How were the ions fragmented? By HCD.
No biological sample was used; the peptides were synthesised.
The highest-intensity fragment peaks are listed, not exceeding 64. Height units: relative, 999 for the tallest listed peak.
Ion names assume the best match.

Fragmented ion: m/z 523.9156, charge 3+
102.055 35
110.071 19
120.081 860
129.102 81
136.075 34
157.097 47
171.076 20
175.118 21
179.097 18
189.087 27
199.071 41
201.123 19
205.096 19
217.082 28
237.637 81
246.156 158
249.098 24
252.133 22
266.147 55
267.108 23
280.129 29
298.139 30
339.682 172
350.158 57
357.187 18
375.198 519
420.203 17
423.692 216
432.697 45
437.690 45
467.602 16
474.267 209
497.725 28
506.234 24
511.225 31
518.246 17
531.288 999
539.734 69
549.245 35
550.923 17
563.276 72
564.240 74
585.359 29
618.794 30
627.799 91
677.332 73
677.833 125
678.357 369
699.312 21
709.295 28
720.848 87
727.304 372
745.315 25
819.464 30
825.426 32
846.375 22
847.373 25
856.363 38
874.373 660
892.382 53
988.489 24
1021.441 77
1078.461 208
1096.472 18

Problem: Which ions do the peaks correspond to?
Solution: 175.118: y1 +R | 246.156: y2 +A | 375.198: y3 +E | 474.267: y4 +V | 237.637: y4^2 | 531.288: y5 +G | 266.147: y5^2 | 678.357: y6 +F | 339.682: y6^2 | 825.426: y7 +F | 988.489: y8 +Y | 563.276: y9^2 +H | 627.799: y10^2 +E | 677.332: y11^2 +V | 720.848: y12^2 +S | 217.082: b2 +ES | 745.315: b6 | 892.382: b7 +F | 1096.472: b9 +FG | 357.187: y3-18 | 179.097: y3-18^2 | 618.794: y10-18^2 | 199.071: b2-18 | 298.139: b3-18 | 564.240: b5-18 | 727.304: b6-18 | 874.373: b7-18 | 437.690: b7-18^2 | 1021.441: b8-18 | 511.225: b8-18^2 | 1078.461: b9-18 | 539.734: b9-18^2 | 102.055: a1 | 189.087: a2 | 129.102: internal GV-28 | 157.097: internal GV | 205.096: internal FG | 249.098: internal EH-18 | 267.108: internal EH | 110.071: Imm-H | 120.081: Imm-F | 136.075: Imm-Y

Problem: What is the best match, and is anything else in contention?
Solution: ESVEHYFFGVEAR (very strong, 99%)

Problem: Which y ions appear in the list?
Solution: y1, y2, y3, y4, y5, y6, y7, y8, y9, y10, y11 and y12.